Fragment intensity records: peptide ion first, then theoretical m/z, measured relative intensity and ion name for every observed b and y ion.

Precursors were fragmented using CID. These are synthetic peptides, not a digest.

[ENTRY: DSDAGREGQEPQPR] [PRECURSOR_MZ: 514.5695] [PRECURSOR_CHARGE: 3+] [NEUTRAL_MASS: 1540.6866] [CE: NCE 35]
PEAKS
mz: 175.119 | y: 7.8 | label: y1
mz: 203.066 | y: 10.8 | label: b2
mz: 249.145 | y: 18.7 | label: y4 2+
mz: 272.172 | y: 9.0 | label: y2
mz: 301.630 | y: 1.5 | label: b6 2+
mz: 313.666 | y: 3.1 | label: y5 2+
mz: 318.093 | y: 12.5 | label: b3
mz: 366.151 | y: 1.0 | label: b7 2+
mz: 377.696 | y: 5.5 | label: y6 2+
mz: 389.130 | y: 13.0 | label: b4
mz: 394.662 | y: 1.8 | label: b8 2+
mz: 400.230 | y: 10.1 | label: y3
mz: 406.206 | y: 1.4 | label: y7 2+
mz: 446.152 | y: 2.6 | label: b5
mz: 458.691 | y: 15.8 | label: b9 2+
mz: 470.728 | y: 3.1 | label: y8 2+
mz: 497.283 | y: 66.6 | label: y4
mz: 523.213 | y: 9.8 | label: b10 2+
mz: 548.778 | y: 2.1 | label: y9 2+
mz: 571.739 | y: 1.1 | label: b11 2+
mz: 577.289 | y: 71.7 | label: y10 2+
mz: 602.253 | y: 2.6 | label: b6
mz: 612.808 | y: 46.3 | label: y11 2+
mz: 626.326 | y: 20.1 | label: y5
mz: 635.768 | y: 4.4 | label: b12 2+
mz: 670.321 | y: 100.0 | label: y12 2+
mz: 684.295 | y: 2.2 | label: b13 2+
mz: 713.837 | y: 4.2 | label: y13 2+
mz: 731.295 | y: 1.9 | label: b7
mz: 754.384 | y: 1.6 | label: y6
mz: 788.317 | y: 1.6 | label: b8
mz: 811.406 | y: 0.8 | label: y7
mz: 916.375 | y: 3.5 | label: b9
mz: 940.448 | y: 0.5 | label: y8
mz: 1045.418 | y: 4.3 | label: b10

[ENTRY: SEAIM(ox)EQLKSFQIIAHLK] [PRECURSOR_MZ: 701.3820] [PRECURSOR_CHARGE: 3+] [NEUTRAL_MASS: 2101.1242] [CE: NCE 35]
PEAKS
mz: 199.132 | y: 0.6 | label: y3 2+
mz: 217.082 | y: 13.4 | label: b2
mz: 260.197 | y: 3.1 | label: y2
mz: 288.119 | y: 15.8 | label: b3
mz: 291.192 | y: 1.5 | label: y5 2+
mz: 347.734 | y: 1.9 | label: y6 2+
mz: 397.256 | y: 6.0 | label: y3
mz: 401.203 | y: 6.7 | label: b4
mz: 411.763 | y: 2.6 | label: y7 2+
mz: 468.293 | y: 12.5 | label: y4
mz: 485.298 | y: 4.5 | label: y8 2+
mz: 523.763 | y: 2.0 | label: b9 2+
mz: 528.814 | y: 5.8 | label: y9 2+
mz: 548.238 | y: 7.5 | label: b5
mz: 567.279 | y: 7.5 | label: b10 2+
mz: 581.377 | y: 27.8 | label: y5
mz: 640.813 | y: 7.1 | label: b11 2+
mz: 649.403 | y: 13.7 | label: y11 2+
mz: 677.281 | y: 7.7 | label: b6
mz: 694.461 | y: 23.9 | label: y6
mz: 704.842 | y: 4.6 | label: b12 2+
mz: 713.432 | y: 4.3 | label: y12 2+
mz: 761.385 | y: 10.4 | label: b13 2+
mz: 805.340 | y: 11.6 | label: b7
mz: 817.927 | y: 3.0 | label: b14 2+
mz: 822.520 | y: 24.1 | label: y7
mz: 851.471 | y: 100.0 | label: y14 2+
mz: 853.445 | y: 2.3 | label: b15 2+
mz: 918.424 | y: 11.7 | label: b8
mz: 921.975 | y: 14.9 | label: b16 2+
mz: 969.588 | y: 9.5 | label: y8
mz: 978.517 | y: 30.3 | label: b17 2+
mz: 1008.053 | y: 1.9 | label: y17 2+
mz: 1046.519 | y: 4.0 | label: b9
mz: 1056.620 | y: 7.5 | label: y9
mz: 1133.551 | y: 3.7 | label: b10
mz: 1184.715 | y: 1.6 | label: y10
mz: 1280.619 | y: 3.1 | label: b11
mz: 1297.799 | y: 0.3 | label: y11
mz: 1408.678 | y: 0.5 | label: b12
mz: 1425.858 | y: 0.2 | label: y12
mz: 1521.762 | y: 0.1 | label: b13

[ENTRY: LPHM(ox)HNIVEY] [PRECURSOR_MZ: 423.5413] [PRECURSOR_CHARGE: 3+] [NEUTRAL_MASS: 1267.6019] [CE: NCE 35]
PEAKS
mz: 174.605 | y: 0.1 | label: b3 2+
mz: 182.081 | y: 12.1 | label: y1
mz: 211.144 | y: 0.1 | label: b2
mz: 248.123 | y: 0.1 | label: b4 2+
mz: 311.124 | y: 1.7 | label: y2
mz: 316.652 | y: 0.1 | label: b5 2+
mz: 348.203 | y: 0.1 | label: b3
mz: 373.674 | y: 0.5 | label: b6 2+
mz: 387.693 | y: 0.1 | label: y6 2+
mz: 410.192 | y: 0.2 | label: y3
mz: 430.216 | y: 1.6 | label: b7 2+
mz: 461.210 | y: 0.1 | label: y7 2+
mz: 479.750 | y: 12.8 | label: b8 2+
mz: 495.238 | y: 0.3 | label: b4
mz: 523.276 | y: 0.1 | label: y4
mz: 544.271 | y: 100.0 | label: b9 2+
mz: 578.266 | y: 0.1 | label: y9 2+
mz: 632.297 | y: 0.1 | label: b5
mz: 746.340 | y: 0.1 | label: b6
mz: 859.424 | y: 0.1 | label: b7

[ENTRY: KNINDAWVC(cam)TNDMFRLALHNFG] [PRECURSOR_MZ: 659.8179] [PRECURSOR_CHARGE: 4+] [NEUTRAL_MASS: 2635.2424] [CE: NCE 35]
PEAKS
mz: 223.108 | y: 0.4 | label: y2
mz: 243.145 | y: 0.9 | label: b2
mz: 293.153 | y: 0.2 | label: b5 2+
mz: 294.150 | y: 0.2 | label: y5 2+
mz: 328.672 | y: 1.5 | label: b6 2+
mz: 337.151 | y: 0.2 | label: y3
mz: 356.229 | y: 1.6 | label: b3
mz: 386.211 | y: 0.5 | label: y7 2+
mz: 402.546 | y: 0.2 | label: y10 3+
mz: 421.711 | y: 10.3 | label: b7 2+
mz: 464.262 | y: 0.8 | label: y8 2+
mz: 470.272 | y: 1.4 | label: b4
mz: 471.246 | y: 16.1 | label: b8 2+
mz: 474.210 | y: 1.3 | label: y4
mz: 512.586 | y: 1.6 | label: y13 3+
mz: 551.261 | y: 3.5 | label: b9 2+
mz: 565.929 | y: 19.0 | label: y14 3+
mz: 585.299 | y: 9.2 | label: b5
mz: 587.294 | y: 5.6 | label: y5
mz: 601.785 | y: 3.2 | label: b10 2+
mz: 603.316 | y: 4.0 | label: y10 2+
mz: 656.336 | y: 0.1 | label: b6
mz: 658.331 | y: 0.1 | label: y6
mz: 660.314 | y: 0.2 | label: b16 3+
mz: 660.830 | y: 0.2 | label: y11 2+
mz: 660.978 | y: 0.2 | label: y16 3+
mz: 684.657 | y: 4.2 | label: y17 3+
mz: 716.320 | y: 1.0 | label: b12 2+
mz: 717.851 | y: 7.2 | label: y12 2+
mz: 721.687 | y: 0.9 | label: b18 3+
mz: 767.374 | y: 2.3 | label: b19 3+
mz: 768.375 | y: 23.9 | label: y13 2+
mz: 771.415 | y: 1.1 | label: y7
mz: 781.840 | y: 1.8 | label: b13 2+
mz: 805.388 | y: 4.8 | label: b20 3+
mz: 842.416 | y: 25.9 | label: b7
mz: 848.390 | y: 100.0 | label: y14 2+
mz: 854.411 | y: 2.7 | label: b21 3+
mz: 855.374 | y: 2.5 | label: b14 2+
mz: 897.924 | y: 48.7 | label: y15 2+
mz: 927.516 | y: 0.4 | label: y8
mz: 933.425 | y: 5.9 | label: b15 2+
mz: 941.484 | y: 5.8 | label: b8
mz: 989.967 | y: 1.0 | label: b16 2+
mz: 990.964 | y: 4.8 | label: y16 2+
mz: 1025.485 | y: 0.7 | label: b17 2+
mz: 1026.483 | y: 0.3 | label: y17 2+
mz: 1074.584 | y: 0.5 | label: y9
mz: 1101.515 | y: 0.4 | label: b9
mz: 1150.557 | y: 0.1 | label: b19 2+
mz: 1202.562 | y: 0.1 | label: b10
mz: 1205.625 | y: 0.3 | label: y10
mz: 1207.578 | y: 0.1 | label: b20 2+
mz: 1254.581 | y: 0.1 | label: y21 2+
mz: 1320.652 | y: 0.1 | label: y11
mz: 1535.742 | y: 0.1 | label: y13

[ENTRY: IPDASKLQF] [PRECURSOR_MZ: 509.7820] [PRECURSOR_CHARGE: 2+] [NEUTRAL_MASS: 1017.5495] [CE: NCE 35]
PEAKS
mz: 166.086 | y: 1.2 | label: y1
mz: 211.144 | y: 2.2 | label: b2
mz: 268.166 | y: 0.1 | label: y4 2+
mz: 294.145 | y: 0.6 | label: y2
mz: 306.671 | y: 0.1 | label: b6 2+
mz: 326.171 | y: 1.2 | label: b3
mz: 363.213 | y: 0.2 | label: b7 2+
mz: 397.208 | y: 1.3 | label: b4
mz: 404.714 | y: 0.7 | label: y7 2+
mz: 407.229 | y: 0.5 | label: y3
mz: 427.243 | y: 1.9 | label: b8 2+
mz: 453.240 | y: 100.0 | label: y8 2+
mz: 484.240 | y: 0.7 | label: b5
mz: 535.324 | y: 0.9 | label: y4
mz: 612.335 | y: 1.2 | label: b6
mz: 622.356 | y: 4.6 | label: y5
mz: 693.393 | y: 5.1 | label: y6
mz: 725.419 | y: 1.1 | label: b7
mz: 808.420 | y: 11.8 | label: y7
mz: 853.478 | y: 1.8 | label: b8
mz: 905.473 | y: 6.0 | label: y8

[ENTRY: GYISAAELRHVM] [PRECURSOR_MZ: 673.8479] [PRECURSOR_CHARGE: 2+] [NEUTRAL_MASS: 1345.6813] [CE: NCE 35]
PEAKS
mz: 221.092 | y: 2.7 | label: b2
mz: 249.127 | y: 2.3 | label: y2
mz: 334.176 | y: 19.0 | label: b3
mz: 386.186 | y: 5.2 | label: y3
mz: 392.710 | y: 0.4 | label: y6 2+
mz: 421.208 | y: 2.5 | label: b4
mz: 428.229 | y: 1.5 | label: y7 2+
mz: 463.747 | y: 2.4 | label: y8 2+
mz: 481.259 | y: 3.2 | label: b9 2+
mz: 492.245 | y: 2.8 | label: b5
mz: 507.263 | y: 15.5 | label: y9 2+
mz: 542.287 | y: 13.4 | label: y4
mz: 549.788 | y: 53.0 | label: b10 2+
mz: 563.805 | y: 15.7 | label: y10 2+
mz: 599.322 | y: 100.0 | label: b11 2+
mz: 645.337 | y: 6.3 | label: y11 2+
mz: 655.371 | y: 22.0 | label: y5
mz: 692.325 | y: 2.7 | label: b7
mz: 784.413 | y: 18.2 | label: y6
mz: 805.409 | y: 2.1 | label: b8
mz: 855.451 | y: 30.3 | label: y7
mz: 926.488 | y: 13.0 | label: y8
mz: 961.510 | y: 23.5 | label: b9
mz: 1013.520 | y: 24.8 | label: y9
mz: 1098.569 | y: 14.0 | label: b10
mz: 1126.604 | y: 2.4 | label: y10
mz: 1197.637 | y: 0.6 | label: b11

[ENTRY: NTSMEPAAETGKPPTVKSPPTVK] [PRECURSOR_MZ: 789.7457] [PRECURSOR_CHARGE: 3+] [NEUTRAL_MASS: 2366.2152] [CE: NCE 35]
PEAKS
mz: 303.130 | y: 1.8 | label: b3
mz: 347.229 | y: 0.7 | label: y3
mz: 428.269 | y: 0.2 | label: y8 2+
mz: 434.170 | y: 1.5 | label: b4
mz: 444.282 | y: 0.9 | label: y4
mz: 527.319 | y: 2.8 | label: y10 2+
mz: 541.334 | y: 2.7 | label: y5
mz: 563.213 | y: 5.6 | label: b5
mz: 575.845 | y: 12.9 | label: y11 2+
mz: 609.277 | y: 1.3 | label: b12 2+
mz: 628.366 | y: 1.9 | label: y6
mz: 639.893 | y: 2.7 | label: y12 2+
mz: 657.803 | y: 2.5 | label: b13 2+
mz: 660.266 | y: 1.7 | label: b6
mz: 668.403 | y: 4.1 | label: y13 2+
mz: 706.330 | y: 1.6 | label: b14 2+
mz: 718.927 | y: 13.4 | label: y14 2+
mz: 731.303 | y: 2.0 | label: b7
mz: 756.461 | y: 4.3 | label: y7
mz: 783.448 | y: 0.4 | label: y15 2+
mz: 802.340 | y: 0.9 | label: b8
mz: 806.388 | y: 0.1 | label: b16 2+
mz: 818.967 | y: 6.0 | label: y16 2+
mz: 854.486 | y: 3.0 | label: y17 2+
mz: 855.530 | y: 1.9 | label: y8
mz: 870.435 | y: 0.2 | label: b17 2+
mz: 903.012 | y: 100.0 | label: y18 2+
mz: 931.383 | y: 1.6 | label: b9
mz: 956.578 | y: 0.8 | label: y9
mz: 962.478 | y: 0.3 | label: b19 2+
mz: 967.533 | y: 26.3 | label: y19 2+
mz: 1033.054 | y: 9.9 | label: y20 2+
mz: 1053.630 | y: 1.8 | label: y10
mz: 1061.528 | y: 1.1 | label: b21 2+
mz: 1076.570 | y: 44.4 | label: y21 2+
mz: 1089.452 | y: 0.6 | label: b11
mz: 1111.062 | y: 1.8 | label: b22 2+
mz: 1127.093 | y: 0.4 | label: y22 2+
mz: 1150.683 | y: 5.7 | label: y11
mz: 1217.547 | y: 2.0 | label: b12
mz: 1278.778 | y: 0.3 | label: y12
mz: 1314.599 | y: 0.3 | label: b13
mz: 1335.799 | y: 0.1 | label: y13

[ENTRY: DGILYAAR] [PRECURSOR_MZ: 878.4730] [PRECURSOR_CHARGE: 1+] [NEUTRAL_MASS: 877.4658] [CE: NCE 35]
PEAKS
mz: 246.156 | y: 0.1 | label: y2
mz: 286.140 | y: 1.1 | label: b3
mz: 317.193 | y: 0.8 | label: y3
mz: 399.224 | y: 0.9 | label: b4
mz: 480.257 | y: 0.9 | label: y4
mz: 562.287 | y: 0.8 | label: b5
mz: 593.341 | y: 0.8 | label: y5
mz: 633.324 | y: 1.1 | label: b6
mz: 704.361 | y: 0.7 | label: b7
mz: 706.425 | y: 0.6 | label: y6
mz: 763.446 | y: 100.0 | label: y7

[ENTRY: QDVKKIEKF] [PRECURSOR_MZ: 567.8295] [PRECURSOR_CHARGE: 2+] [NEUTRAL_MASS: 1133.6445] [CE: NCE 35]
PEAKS
mz: 166.086 | y: 0.9 | label: y1
mz: 244.093 | y: 6.6 | label: b2
mz: 294.181 | y: 16.4 | label: y2
mz: 300.179 | y: 1.2 | label: b5 2+
mz: 343.161 | y: 5.6 | label: b3
mz: 396.753 | y: 1.3 | label: y6 2+
mz: 421.243 | y: 7.6 | label: b7 2+
mz: 423.224 | y: 9.3 | label: y3
mz: 446.287 | y: 18.7 | label: y7 2+
mz: 471.256 | y: 4.6 | label: b4
mz: 485.290 | y: 100.0 | label: b8 2+
mz: 503.800 | y: 27.2 | label: y8 2+
mz: 536.308 | y: 12.7 | label: y4
mz: 599.351 | y: 1.3 | label: b5
mz: 664.403 | y: 14.4 | label: y5
mz: 712.435 | y: 3.7 | label: b6
mz: 792.498 | y: 8.6 | label: y6
mz: 841.478 | y: 2.3 | label: b7
mz: 891.566 | y: 13.1 | label: y7
mz: 1006.593 | y: 4.7 | label: y8

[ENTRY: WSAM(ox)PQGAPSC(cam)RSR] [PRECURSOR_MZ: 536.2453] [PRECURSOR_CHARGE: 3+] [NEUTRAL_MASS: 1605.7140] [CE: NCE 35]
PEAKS
mz: 175.119 | y: 0.3 | label: y1
mz: 262.151 | y: 0.4 | label: y2
mz: 274.119 | y: 6.6 | label: b2
mz: 289.645 | y: 0.1 | label: y4 2+
mz: 333.161 | y: 0.7 | label: y5 2+
mz: 345.156 | y: 1.3 | label: b3
mz: 381.687 | y: 11.7 | label: y6 2+
mz: 417.206 | y: 4.6 | label: y7 2+
mz: 418.252 | y: 0.6 | label: y3
mz: 445.717 | y: 12.3 | label: y8 2+
mz: 492.191 | y: 12.1 | label: b4
mz: 509.746 | y: 40.6 | label: y9 2+
mz: 558.272 | y: 100.0 | label: y10 2+
mz: 589.244 | y: 0.1 | label: b5
mz: 631.790 | y: 13.8 | label: y11 2+
mz: 665.315 | y: 1.1 | label: y5
mz: 667.309 | y: 73.6 | label: y12 2+
mz: 673.292 | y: 16.4 | label: b12 2+
mz: 710.825 | y: 43.5 | label: y13 2+
mz: 716.808 | y: 1.5 | label: b13 2+
mz: 717.302 | y: 1.5 | label: b6
mz: 762.368 | y: 0.6 | label: y6
mz: 774.324 | y: 1.2 | label: b7
mz: 845.361 | y: 1.0 | label: b8
mz: 890.426 | y: 0.1 | label: y8
mz: 942.414 | y: 0.4 | label: b9

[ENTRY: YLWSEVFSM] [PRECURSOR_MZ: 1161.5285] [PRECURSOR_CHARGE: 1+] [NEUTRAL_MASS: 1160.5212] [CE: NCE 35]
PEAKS
mz: 384.159 | y: 1.7 | label: y3
mz: 463.234 | y: 10.0 | label: b3
mz: 483.227 | y: 4.5 | label: y4
mz: 550.266 | y: 6.2 | label: b4
mz: 612.270 | y: 6.8 | label: y5
mz: 679.309 | y: 20.6 | label: b5
mz: 699.302 | y: 11.4 | label: y6
mz: 778.377 | y: 72.6 | label: b6
mz: 885.381 | y: 18.4 | label: y7
mz: 925.445 | y: 91.7 | label: b7
mz: 998.465 | y: 1.9 | label: y8
mz: 1012.477 | y: 100.0 | label: b8

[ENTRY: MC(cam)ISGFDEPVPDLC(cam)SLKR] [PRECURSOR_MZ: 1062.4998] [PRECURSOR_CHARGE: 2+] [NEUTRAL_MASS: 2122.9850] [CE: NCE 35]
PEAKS
mz: 405.162 | y: 4.0 | label: b3
mz: 416.298 | y: 1.7 | label: y3
mz: 492.194 | y: 2.5 | label: b4
mz: 503.330 | y: 2.4 | label: y4
mz: 544.300 | y: 1.2 | label: y9 2+
mz: 549.216 | y: 1.0 | label: b5
mz: 657.348 | y: 1.5 | label: y11 2+
mz: 663.361 | y: 4.5 | label: y5
mz: 696.284 | y: 4.1 | label: b6
mz: 776.445 | y: 35.9 | label: y6
mz: 788.395 | y: 1.2 | label: y13 2+
mz: 811.311 | y: 23.5 | label: b7
mz: 816.906 | y: 2.2 | label: y14 2+
mz: 860.422 | y: 8.9 | label: y15 2+
mz: 891.472 | y: 5.2 | label: y7
mz: 916.964 | y: 7.9 | label: y16 2+
mz: 940.354 | y: 6.5 | label: b8
mz: 975.444 | y: 1.6 | label: b17 2+
mz: 988.524 | y: 100.0 | label: y8
mz: 996.979 | y: 4.5 | label: y17 2+
mz: 1037.407 | y: 2.3 | label: b9
mz: 1087.593 | y: 3.7 | label: y9
mz: 1136.475 | y: 17.1 | label: b10
mz: 1184.646 | y: 60.8 | label: y10
mz: 1233.528 | y: 0.9 | label: b11
mz: 1313.688 | y: 34.9 | label: y11
mz: 1348.555 | y: 7.9 | label: b12
mz: 1428.715 | y: 17.4 | label: y12
mz: 1461.639 | y: 2.8 | label: b13
mz: 1575.784 | y: 5.4 | label: y13
mz: 1621.670 | y: 2.0 | label: b14
mz: 1632.805 | y: 6.9 | label: y14
mz: 1708.702 | y: 0.8 | label: b15
mz: 1719.837 | y: 7.2 | label: y15
mz: 1821.786 | y: 1.5 | label: b16
mz: 1832.921 | y: 1.5 | label: y16
mz: 1949.881 | y: 5.6 | label: b17